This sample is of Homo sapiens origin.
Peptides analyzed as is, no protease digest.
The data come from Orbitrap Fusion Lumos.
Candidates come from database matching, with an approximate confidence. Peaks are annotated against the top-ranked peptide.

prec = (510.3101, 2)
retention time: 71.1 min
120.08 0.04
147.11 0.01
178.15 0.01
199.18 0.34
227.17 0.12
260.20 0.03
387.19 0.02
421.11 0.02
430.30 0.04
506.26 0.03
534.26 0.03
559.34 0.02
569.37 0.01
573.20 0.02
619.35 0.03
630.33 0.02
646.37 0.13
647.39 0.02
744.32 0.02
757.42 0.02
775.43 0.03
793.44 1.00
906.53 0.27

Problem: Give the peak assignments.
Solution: 147.11 y1 +K, 260.20 y2 +I, 430.30 y4 +GL, 559.34 y5 +E, 646.37 y6 +S, 793.44 y7 +F, 906.53 y8 +L, 227.17 b2 +IL, 775.43 y7-18, 199.18 a2, 387.19 int. SEGL, 120.08 imm(F)

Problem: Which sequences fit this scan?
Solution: ILFSEGLIK (99%)

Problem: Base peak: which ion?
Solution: The ion y7 gives the peak at m/z 793.44; it corresponds to the last 7 residues (FSEGLIK), charge 1+.

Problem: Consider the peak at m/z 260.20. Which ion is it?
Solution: m/z 260.20 is assigned as y2, that is, the last 2 residues (IK), charge 1+.

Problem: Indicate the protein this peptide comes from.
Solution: Exosome RNA helicase MTR4 (MTREX, P42285), residues 469 to 477.